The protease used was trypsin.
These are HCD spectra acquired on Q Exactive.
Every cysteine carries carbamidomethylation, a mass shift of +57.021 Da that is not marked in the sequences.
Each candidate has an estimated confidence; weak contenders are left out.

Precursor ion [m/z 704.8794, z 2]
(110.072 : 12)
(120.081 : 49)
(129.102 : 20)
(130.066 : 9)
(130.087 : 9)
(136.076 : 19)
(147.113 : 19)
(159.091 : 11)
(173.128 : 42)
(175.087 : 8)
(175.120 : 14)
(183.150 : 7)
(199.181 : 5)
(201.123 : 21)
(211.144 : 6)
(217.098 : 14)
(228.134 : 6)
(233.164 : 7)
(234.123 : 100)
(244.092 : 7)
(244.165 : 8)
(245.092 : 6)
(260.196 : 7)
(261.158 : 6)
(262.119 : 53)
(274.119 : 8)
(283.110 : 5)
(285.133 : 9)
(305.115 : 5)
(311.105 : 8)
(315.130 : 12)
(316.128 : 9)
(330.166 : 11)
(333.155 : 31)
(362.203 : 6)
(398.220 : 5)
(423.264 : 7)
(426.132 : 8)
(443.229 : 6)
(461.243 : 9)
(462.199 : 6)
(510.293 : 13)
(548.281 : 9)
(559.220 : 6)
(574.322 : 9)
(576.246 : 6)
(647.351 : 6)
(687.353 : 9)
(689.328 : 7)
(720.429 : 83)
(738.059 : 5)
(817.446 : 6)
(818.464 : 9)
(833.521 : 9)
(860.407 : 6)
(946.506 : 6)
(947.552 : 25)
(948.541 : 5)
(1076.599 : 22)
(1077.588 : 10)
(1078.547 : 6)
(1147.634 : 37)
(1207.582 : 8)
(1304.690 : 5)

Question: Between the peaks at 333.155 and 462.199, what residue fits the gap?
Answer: The residue matching the gap of 129.044 is glutamate (E), residue mass 129.043.

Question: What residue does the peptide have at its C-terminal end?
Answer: Lysine, i.e. K.

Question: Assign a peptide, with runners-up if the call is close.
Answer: NFAENIPLSYIK
Confidence: confident, 99%

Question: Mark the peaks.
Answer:
mz,ion
120.081,immonium F
129.102,y1-18
130.087,y1-17
136.076,immonium Y
147.113,y1
173.128,int LS-28
183.150,int IP-28
201.123,int LS
211.144,int IP
228.134,int NI
234.123,a2
244.092,int EN
245.092,b2-17
260.196,y2
262.119,b2
315.130,int AEN
316.128,b3-17
333.155,b3
423.264,y3
461.243,int PLSY
462.199,b4
510.293,y4
559.220,b5-17
574.322,y10^2+
576.246,b5
689.328,b6
720.429,y6
833.521,y7
947.552,y8
1076.599,y9
1147.634,y10